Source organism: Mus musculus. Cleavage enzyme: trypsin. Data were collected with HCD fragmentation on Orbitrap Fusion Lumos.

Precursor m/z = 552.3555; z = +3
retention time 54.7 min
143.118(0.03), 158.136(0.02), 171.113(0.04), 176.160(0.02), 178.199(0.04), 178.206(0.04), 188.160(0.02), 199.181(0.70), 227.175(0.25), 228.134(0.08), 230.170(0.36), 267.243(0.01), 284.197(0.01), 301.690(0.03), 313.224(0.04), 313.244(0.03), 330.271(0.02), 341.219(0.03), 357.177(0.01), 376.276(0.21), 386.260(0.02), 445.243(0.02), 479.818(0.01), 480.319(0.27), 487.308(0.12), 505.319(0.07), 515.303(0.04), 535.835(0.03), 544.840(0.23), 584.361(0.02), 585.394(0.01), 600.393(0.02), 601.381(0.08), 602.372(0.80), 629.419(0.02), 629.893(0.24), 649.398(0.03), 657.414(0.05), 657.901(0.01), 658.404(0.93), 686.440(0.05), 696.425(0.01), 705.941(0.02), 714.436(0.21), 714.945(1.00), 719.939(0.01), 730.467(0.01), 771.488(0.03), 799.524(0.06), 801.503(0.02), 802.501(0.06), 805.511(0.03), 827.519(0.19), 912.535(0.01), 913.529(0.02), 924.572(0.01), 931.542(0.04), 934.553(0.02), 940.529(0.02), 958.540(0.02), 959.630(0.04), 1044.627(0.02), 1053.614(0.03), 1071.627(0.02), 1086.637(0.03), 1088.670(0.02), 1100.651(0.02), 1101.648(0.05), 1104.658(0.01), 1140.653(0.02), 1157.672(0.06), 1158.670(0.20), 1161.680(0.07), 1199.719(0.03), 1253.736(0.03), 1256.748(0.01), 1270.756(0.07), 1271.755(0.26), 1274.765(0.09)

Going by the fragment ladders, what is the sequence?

Precursor m/z = 552.3555, charge = 3+, neutral mass = 1654.045 Da.

y series, C-terminal end first, starting from the mass of water plus a proton (19.018):
y1 376.276: +357.258 = K(+229.16)
y2 505.319: +129.043 = E
y3 602.372: +97.053 = P
y4 959.630: +357.258 = K(+229.16)
y5 1088.670: +129.040 = E
From: last y ion; to: whole peptide (MH+); difference: 566.38 = a gap (residues unknown)

Reading the b ions from the N-terminus, with a proton (1.007) as the start:
b2 227.175: +226.168 = a mass that would fit L/I + L/I
b? 696.425: +469.250 = a gap (residues unknown)

Between the cleavages of b 227.175 and y 1088.670, by the precursor mass: 340.21 = a gap (residues unknown)

These steps get as far as {226.168}{340.21}EK[TMT6plex]PEK[TMT6plex], leaving the gaps open.

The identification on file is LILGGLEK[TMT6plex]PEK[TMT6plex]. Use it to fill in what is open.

LI accounts for the 226.168 gap (calc. 226.168).
LGGL accounts for the 340.21 gap (calc. 340.211).
Its calculated mass is 1654.043 Da, and the precursor gives 1654.045.

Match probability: 99%
Peak identities:
  376.276 y1
  505.319 y2
  602.372 y3
  301.690 y3++
  959.630 y4
  480.319 y4++
  1088.670 y5
  544.840 y5++
  601.381 y6++
  629.893 y7++
  658.404 y8++
  714.945 y9++
  771.488 y10++
  227.175 b2
  696.425 b7
  487.308 y2-H2O
  584.361 y3-H2O
  535.835 y5-H2O++
  649.398 y8-H2O++
  705.941 y9-H2O++
  199.181 a2
  143.118 internal LG-CO
  171.113 internal LG
  228.134 internal LGG
  284.197 internal ILG
  341.219 internal ILGG
  357.177 internal GGLE
  600.393 internal LEK[TMT6plex]
  657.414 internal GLEK[TMT6plex]
  230.170 intact tag